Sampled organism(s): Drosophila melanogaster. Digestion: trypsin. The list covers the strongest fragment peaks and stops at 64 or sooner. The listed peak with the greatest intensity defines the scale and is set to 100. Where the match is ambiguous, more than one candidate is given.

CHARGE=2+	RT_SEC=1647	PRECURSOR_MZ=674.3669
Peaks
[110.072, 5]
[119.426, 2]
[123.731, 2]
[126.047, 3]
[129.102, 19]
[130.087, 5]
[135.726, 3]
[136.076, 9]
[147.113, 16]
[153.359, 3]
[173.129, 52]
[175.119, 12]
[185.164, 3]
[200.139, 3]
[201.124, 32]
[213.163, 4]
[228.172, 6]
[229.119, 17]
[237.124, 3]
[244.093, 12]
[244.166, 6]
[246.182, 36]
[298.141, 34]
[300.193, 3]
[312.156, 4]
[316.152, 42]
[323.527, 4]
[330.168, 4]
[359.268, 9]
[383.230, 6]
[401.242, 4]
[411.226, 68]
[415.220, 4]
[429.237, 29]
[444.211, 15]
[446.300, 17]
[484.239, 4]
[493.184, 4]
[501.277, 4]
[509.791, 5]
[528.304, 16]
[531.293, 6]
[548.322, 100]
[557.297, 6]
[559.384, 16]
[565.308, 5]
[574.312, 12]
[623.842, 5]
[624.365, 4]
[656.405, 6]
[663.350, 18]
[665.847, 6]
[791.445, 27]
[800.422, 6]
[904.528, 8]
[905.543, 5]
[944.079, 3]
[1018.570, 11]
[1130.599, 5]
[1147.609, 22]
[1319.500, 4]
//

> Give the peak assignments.
- 136.08: Imm-Y
- 173.13: a2+
- 175.12: y1+
- 201.12: b2+
- 229.12: int VE
- 244.09: int EN
- 312.16: b3-H2O+
- 330.17: b3+
- 444.21: b4+
- 501.28: y8-NH3++
- 509.79: y8++
- 531.29: y4-NH3+
- 548.32: y4+
- 557.30: b5+
- 565.31: y9-H2O++
- 574.31: y9++
- 623.84: y10++
- 663.35: y5+
- 791.45: y6+
- 800.42: b7+
- 904.53: y7+
- 1018.57: y8+
- 1130.60: y9-NH3+
- 1147.61: y9+

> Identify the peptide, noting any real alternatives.
TVENIKDPLYR
Chance of being right: 0.99

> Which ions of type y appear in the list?
y1, y4, y5, y6, y7, y8, y9 and y10.

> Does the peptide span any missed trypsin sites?
missed=1; after K6.

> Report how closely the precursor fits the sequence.
The mass error is -0.1 ppm, as the calculated m/z is 674.3670.

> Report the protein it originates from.
Dynein heavy chain, cytoplasmic (Dhc64C, P37276), residues 4391 to 4401.